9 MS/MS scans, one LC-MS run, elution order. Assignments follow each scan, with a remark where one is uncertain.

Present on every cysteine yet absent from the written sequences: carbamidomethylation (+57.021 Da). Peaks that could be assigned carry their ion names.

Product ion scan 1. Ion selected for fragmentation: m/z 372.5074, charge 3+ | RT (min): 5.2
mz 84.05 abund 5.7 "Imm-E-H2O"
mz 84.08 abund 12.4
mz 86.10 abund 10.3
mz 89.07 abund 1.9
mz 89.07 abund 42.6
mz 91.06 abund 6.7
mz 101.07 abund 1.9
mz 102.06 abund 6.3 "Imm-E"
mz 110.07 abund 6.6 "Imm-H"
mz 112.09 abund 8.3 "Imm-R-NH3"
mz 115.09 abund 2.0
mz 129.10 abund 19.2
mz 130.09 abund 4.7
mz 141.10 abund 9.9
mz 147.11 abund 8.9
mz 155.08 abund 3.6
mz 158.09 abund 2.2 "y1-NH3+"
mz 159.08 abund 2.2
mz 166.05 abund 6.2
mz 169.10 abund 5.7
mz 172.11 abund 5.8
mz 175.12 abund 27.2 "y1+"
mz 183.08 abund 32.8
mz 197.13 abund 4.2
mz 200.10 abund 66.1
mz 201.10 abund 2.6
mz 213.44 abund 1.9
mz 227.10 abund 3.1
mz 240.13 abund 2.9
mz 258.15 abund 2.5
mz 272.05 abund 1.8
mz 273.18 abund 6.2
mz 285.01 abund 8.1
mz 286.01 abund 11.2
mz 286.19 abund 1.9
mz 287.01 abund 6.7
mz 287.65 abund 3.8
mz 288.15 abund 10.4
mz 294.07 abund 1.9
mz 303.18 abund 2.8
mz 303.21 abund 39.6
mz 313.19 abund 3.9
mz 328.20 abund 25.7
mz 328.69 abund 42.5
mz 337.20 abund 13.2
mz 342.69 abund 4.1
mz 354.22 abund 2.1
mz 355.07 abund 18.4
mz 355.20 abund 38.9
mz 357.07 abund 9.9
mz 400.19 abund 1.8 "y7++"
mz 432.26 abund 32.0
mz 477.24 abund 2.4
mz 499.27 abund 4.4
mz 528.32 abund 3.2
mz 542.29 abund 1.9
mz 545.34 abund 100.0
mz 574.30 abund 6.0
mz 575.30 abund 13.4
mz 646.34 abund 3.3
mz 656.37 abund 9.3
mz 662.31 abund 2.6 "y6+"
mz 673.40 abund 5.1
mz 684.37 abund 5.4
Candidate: TSAGHEEGATR - 90%
Species: Homo sapiens

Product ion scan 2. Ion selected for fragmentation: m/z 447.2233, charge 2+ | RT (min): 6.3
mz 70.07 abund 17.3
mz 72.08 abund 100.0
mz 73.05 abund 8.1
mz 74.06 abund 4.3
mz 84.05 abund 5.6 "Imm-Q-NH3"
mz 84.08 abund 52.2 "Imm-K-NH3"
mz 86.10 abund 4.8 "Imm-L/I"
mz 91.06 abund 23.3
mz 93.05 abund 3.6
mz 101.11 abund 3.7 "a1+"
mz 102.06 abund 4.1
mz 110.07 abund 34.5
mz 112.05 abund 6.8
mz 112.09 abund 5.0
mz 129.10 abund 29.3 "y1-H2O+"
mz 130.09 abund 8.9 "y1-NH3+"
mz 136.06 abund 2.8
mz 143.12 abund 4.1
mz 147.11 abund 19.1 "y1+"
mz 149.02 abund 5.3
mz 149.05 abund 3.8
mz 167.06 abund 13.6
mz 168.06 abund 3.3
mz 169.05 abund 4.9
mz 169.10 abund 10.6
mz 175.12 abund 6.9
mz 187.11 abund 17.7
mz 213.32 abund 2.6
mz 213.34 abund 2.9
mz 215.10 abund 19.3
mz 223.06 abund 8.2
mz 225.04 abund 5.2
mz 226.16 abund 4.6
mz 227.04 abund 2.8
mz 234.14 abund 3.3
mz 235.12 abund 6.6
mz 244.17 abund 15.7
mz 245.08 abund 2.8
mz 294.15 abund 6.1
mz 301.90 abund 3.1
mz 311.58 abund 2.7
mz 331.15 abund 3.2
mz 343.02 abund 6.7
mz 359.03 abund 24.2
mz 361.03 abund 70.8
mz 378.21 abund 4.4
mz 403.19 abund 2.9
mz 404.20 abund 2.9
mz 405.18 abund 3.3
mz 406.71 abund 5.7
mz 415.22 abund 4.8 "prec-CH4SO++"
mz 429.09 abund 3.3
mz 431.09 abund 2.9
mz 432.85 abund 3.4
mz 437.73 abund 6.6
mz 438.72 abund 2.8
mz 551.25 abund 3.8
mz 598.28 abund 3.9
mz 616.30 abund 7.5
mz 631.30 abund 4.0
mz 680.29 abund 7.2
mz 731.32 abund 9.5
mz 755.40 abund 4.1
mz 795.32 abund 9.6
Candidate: KDDQM[+15.9949]LK - 60%

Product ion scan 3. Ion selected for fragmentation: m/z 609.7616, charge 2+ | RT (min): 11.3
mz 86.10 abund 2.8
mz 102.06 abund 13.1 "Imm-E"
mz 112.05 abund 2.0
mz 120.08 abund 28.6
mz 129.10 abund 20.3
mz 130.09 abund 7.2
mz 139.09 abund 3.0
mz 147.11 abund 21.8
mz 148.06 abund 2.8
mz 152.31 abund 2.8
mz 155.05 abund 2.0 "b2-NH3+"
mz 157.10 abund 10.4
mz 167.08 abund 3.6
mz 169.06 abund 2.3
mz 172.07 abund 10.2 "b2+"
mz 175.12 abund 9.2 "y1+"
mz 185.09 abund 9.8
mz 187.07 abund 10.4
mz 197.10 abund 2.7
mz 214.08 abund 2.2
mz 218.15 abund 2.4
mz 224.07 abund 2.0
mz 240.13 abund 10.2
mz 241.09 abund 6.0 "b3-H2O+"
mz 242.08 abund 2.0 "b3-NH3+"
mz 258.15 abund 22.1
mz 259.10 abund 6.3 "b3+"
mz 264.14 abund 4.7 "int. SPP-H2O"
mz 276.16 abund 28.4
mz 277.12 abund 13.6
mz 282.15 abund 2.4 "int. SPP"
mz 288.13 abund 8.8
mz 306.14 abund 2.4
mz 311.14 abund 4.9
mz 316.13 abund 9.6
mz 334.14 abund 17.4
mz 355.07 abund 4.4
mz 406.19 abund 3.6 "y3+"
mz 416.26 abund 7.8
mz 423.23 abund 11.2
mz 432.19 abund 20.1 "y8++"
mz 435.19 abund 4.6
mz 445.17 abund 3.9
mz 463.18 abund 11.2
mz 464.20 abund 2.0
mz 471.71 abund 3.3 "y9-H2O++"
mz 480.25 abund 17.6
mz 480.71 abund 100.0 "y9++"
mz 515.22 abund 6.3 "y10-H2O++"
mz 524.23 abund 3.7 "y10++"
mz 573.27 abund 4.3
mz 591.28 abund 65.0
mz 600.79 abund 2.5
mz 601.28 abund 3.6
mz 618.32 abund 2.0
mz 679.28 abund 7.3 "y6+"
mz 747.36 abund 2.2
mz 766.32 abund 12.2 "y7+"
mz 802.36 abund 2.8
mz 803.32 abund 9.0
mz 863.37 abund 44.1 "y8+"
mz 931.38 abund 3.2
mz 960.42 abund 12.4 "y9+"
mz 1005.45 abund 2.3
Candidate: GNSPPSSGEACR - 99%
Species: Homo sapiens

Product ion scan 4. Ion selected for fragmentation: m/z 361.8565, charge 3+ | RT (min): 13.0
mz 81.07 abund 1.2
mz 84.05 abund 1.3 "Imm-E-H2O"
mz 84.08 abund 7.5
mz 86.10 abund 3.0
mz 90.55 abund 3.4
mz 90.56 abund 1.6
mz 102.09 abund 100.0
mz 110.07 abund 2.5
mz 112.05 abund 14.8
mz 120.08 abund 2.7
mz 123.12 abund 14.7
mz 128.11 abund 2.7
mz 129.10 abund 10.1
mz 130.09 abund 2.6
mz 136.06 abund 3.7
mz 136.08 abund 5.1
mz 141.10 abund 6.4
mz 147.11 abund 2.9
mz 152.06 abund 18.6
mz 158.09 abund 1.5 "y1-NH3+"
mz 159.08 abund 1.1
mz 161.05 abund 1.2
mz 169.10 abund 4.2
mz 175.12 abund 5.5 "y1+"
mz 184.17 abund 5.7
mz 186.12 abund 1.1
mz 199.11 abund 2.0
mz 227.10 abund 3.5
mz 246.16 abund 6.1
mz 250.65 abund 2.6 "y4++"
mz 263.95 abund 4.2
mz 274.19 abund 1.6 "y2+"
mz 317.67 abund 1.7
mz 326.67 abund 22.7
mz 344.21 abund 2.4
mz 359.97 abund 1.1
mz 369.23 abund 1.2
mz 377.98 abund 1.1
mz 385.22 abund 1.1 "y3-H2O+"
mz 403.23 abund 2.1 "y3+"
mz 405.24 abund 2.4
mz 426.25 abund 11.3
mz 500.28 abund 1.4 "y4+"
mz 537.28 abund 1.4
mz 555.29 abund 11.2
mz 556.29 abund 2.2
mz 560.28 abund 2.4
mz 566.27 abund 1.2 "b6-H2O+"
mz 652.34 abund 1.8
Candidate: ERPSGGPEVR - 90%
Species: Homo sapiens

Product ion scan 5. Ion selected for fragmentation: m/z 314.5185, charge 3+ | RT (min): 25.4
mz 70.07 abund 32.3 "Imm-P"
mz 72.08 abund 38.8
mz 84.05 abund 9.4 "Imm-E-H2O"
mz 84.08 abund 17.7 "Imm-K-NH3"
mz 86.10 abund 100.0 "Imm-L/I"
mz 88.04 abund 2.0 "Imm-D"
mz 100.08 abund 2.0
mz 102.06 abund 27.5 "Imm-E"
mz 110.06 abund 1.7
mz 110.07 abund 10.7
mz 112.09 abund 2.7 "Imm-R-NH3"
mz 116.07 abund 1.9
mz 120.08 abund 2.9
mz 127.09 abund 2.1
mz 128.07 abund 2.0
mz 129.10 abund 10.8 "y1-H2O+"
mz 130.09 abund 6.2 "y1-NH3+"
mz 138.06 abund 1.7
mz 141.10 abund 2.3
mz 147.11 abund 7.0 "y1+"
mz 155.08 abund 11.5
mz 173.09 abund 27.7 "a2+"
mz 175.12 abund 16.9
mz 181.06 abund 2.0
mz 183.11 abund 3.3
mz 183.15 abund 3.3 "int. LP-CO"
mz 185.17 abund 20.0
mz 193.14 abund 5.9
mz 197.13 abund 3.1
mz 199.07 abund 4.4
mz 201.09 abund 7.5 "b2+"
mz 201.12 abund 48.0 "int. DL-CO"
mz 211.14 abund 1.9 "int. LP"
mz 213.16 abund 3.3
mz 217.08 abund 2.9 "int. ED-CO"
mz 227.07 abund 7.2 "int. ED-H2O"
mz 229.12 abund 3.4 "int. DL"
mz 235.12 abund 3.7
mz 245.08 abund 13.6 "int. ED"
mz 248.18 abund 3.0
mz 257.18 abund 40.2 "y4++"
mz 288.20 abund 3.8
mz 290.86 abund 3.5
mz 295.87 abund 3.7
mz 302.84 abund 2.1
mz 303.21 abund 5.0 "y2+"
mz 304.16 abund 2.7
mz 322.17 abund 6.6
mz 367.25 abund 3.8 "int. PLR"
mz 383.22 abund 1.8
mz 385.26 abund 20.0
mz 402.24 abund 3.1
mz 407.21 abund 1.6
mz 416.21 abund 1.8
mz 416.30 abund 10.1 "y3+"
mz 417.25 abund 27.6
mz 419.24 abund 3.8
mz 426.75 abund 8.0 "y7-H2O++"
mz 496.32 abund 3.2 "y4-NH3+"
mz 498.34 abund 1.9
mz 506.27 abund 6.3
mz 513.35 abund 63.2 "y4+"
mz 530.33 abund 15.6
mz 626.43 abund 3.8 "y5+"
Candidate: AEDLPLRK - 99%
Species: Homo sapiens

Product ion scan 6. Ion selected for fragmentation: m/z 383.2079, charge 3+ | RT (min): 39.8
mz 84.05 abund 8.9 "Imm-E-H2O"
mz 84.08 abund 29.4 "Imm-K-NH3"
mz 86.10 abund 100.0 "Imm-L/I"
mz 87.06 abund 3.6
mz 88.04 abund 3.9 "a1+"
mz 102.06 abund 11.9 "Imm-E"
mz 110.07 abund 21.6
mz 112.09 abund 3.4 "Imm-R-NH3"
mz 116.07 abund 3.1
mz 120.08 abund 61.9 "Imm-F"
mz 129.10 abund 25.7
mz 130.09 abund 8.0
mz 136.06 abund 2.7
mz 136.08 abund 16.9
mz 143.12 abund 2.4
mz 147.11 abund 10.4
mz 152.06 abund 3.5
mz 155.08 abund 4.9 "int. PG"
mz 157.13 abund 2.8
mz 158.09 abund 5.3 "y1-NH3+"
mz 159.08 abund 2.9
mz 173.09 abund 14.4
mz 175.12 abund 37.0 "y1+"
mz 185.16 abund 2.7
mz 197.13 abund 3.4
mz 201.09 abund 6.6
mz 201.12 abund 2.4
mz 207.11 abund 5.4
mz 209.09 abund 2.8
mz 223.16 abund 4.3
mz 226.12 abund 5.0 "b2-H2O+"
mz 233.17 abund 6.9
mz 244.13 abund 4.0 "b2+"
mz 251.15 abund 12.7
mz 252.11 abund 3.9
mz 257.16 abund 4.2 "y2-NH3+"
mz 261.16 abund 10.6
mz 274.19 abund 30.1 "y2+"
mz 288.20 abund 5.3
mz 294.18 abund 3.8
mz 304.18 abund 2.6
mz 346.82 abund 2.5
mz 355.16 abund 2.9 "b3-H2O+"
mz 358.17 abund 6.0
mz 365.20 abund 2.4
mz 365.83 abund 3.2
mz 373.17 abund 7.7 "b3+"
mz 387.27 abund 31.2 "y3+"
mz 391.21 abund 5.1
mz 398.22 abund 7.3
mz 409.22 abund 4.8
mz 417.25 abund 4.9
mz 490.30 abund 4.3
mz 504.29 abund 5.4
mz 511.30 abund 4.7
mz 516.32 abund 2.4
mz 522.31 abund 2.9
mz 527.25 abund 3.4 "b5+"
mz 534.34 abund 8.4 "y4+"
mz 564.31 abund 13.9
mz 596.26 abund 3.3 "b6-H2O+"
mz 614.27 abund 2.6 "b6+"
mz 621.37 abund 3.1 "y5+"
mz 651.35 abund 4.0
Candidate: DKEPGSFIVR - 99%
Species: Homo sapiens

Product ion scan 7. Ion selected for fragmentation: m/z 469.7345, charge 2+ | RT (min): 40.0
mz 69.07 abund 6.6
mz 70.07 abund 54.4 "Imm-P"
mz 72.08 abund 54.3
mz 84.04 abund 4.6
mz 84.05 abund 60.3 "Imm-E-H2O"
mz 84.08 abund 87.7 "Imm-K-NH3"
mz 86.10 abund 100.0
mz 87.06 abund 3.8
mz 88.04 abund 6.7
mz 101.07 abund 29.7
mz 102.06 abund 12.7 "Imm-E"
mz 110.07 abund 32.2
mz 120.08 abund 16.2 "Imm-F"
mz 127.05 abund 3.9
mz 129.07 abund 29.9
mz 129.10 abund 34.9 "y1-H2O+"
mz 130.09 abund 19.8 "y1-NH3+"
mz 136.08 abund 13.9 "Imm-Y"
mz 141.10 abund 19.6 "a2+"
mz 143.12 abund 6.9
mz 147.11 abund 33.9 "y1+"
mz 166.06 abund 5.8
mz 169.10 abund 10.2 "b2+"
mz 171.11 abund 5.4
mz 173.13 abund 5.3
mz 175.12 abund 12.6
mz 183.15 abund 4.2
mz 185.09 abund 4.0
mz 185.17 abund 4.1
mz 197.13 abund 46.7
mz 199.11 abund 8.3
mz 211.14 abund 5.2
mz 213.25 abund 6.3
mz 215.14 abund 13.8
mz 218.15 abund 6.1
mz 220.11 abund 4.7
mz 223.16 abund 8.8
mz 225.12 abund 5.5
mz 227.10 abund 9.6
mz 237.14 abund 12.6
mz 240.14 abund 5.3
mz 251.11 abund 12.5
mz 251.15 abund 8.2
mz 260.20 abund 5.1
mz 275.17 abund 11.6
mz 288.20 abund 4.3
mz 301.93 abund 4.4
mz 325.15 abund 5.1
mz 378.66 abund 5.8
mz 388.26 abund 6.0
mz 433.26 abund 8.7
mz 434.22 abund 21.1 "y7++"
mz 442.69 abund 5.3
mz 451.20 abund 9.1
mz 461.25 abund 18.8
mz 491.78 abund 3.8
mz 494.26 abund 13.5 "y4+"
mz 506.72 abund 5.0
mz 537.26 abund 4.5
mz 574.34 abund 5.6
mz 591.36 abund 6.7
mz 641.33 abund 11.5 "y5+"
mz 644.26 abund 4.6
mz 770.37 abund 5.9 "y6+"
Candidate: APEFPSYK - 99%
Species: Homo sapiens

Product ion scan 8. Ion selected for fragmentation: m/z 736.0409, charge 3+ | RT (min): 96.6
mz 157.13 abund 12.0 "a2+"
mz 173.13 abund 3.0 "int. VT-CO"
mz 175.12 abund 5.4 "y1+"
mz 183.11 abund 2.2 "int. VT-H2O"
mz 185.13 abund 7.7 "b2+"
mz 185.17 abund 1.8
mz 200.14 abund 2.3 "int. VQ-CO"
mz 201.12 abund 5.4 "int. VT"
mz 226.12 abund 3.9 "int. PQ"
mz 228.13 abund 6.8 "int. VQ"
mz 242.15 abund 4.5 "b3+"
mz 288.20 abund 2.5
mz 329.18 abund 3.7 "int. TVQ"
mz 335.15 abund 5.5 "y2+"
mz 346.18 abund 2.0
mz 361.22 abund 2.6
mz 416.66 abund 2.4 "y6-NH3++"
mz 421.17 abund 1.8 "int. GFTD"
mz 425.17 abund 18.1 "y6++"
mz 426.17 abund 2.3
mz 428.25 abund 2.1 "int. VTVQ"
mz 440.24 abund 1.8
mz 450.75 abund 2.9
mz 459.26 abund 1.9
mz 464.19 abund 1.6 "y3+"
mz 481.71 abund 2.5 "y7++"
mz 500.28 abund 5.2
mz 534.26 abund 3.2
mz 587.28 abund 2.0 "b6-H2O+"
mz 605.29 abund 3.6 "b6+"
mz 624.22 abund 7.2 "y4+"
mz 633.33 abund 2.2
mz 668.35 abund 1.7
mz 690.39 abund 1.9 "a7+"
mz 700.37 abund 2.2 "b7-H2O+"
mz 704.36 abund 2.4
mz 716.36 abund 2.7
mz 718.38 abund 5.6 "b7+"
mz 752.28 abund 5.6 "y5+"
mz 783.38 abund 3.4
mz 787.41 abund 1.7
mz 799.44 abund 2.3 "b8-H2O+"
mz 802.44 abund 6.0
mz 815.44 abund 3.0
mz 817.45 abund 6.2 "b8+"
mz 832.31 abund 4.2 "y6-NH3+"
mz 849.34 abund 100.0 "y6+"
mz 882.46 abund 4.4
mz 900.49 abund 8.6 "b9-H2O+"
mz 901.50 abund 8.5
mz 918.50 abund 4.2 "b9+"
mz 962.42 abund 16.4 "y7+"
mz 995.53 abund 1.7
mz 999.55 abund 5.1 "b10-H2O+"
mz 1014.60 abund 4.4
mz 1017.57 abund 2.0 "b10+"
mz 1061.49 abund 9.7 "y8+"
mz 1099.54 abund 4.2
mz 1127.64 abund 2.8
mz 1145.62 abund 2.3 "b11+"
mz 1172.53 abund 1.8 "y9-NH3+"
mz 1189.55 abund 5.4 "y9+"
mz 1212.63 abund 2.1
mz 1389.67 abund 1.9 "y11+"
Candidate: ALGFTDIVTVQVLPQCECR - 99%
Species: Homo sapiens

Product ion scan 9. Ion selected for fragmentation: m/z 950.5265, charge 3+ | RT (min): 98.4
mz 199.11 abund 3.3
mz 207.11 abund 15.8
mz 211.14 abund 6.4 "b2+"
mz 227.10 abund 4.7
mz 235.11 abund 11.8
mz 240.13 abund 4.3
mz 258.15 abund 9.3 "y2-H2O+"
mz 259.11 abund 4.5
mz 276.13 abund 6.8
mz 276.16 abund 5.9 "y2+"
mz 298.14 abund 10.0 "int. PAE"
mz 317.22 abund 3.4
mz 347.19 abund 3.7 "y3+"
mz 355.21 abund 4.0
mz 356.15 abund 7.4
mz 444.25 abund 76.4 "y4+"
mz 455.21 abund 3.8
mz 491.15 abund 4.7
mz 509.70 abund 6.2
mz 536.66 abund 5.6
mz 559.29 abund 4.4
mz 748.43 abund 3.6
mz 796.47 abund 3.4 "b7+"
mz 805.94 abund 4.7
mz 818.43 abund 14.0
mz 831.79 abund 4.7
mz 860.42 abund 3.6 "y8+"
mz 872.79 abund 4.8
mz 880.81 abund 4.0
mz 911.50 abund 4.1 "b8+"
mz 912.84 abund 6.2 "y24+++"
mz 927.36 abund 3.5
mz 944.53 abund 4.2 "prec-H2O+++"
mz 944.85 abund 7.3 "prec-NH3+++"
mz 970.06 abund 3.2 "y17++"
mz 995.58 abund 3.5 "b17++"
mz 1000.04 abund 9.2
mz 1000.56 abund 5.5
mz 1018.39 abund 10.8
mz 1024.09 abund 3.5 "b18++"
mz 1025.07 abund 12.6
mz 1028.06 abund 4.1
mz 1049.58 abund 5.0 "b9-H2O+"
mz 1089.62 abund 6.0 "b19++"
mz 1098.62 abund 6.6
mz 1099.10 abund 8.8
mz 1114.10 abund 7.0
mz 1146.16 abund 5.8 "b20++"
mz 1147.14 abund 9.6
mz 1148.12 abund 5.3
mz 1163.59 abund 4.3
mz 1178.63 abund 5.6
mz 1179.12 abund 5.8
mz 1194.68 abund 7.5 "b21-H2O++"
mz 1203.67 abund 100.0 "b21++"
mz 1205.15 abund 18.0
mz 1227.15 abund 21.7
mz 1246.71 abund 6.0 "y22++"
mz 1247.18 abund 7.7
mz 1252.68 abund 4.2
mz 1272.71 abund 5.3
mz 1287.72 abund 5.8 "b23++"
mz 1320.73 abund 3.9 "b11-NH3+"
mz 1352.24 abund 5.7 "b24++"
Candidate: LPFPIIDDRNRELAILLGMLDPAEK - 90%
Species: Homo sapiens

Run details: Organism: Homo sapiens. Sample details: treatment: vehicle (DMSO); time: 7 h; method: label-free. For digestion, trypsin was used. The experiment used HCD for fragmentation.